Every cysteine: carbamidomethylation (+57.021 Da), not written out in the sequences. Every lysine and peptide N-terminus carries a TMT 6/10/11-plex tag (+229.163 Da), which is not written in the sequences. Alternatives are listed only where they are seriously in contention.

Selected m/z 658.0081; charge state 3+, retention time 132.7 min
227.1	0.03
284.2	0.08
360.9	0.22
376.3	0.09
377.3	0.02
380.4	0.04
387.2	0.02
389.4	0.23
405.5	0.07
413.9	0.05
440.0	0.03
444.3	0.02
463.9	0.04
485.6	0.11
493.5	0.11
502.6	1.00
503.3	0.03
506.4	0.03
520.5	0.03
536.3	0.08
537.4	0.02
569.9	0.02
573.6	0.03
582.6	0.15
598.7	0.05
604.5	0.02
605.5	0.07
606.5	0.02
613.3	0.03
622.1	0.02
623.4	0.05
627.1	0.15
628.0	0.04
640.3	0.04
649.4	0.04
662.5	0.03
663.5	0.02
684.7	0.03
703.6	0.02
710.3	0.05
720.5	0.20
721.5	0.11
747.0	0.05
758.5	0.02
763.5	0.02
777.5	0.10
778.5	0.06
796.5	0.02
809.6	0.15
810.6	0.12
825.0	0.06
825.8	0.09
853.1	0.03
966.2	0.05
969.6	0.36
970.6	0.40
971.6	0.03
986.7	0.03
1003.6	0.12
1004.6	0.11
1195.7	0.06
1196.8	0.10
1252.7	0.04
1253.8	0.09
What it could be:
  YLVGFCPEGPSCK	99%
Modified residues: only the fixed ones
Calculated monoisotopic mass: 1971.0000 Da
Explained intensity: 63%
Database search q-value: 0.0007
From protein: Cleavage and polyadenylation specificity factor subunit 4 (CPSF4, O95639)
Protein positions: 151-163
Organism: Homo sapiens
Specificity: one end was not made by the enzyme
Ions assigned: 502.6 -> y7++, 969.6 -> b6, 389.4 -> y5++, 360.9 -> y4++, 720.5 -> y4, 627.1 -> b9++, 582.6 -> y8++, 809.6 -> b5, 1003.6 -> y7, 485.6 -> b6++, 721.5 -> y4 isotope, 493.5 -> y7-H2O++, 777.5 -> y5, 376.3 -> y1, 536.3 -> y2, 605.5 -> b3, 1195.7 -> b8, 778.5 -> y5 isotope, 623.4 -> y3, 1252.7 -> b9, 662.5 -> b4, 506.4 -> b2, 537.4 -> y2 isotope, 377.3 -> y1 isotope

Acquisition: Taxonomy: Homo sapiens. Proteolysis: trypsin. Fragmentation: CID; instrument: Orbitrap Fusion Lumos. Fragment tolerance: 0.5 m/z.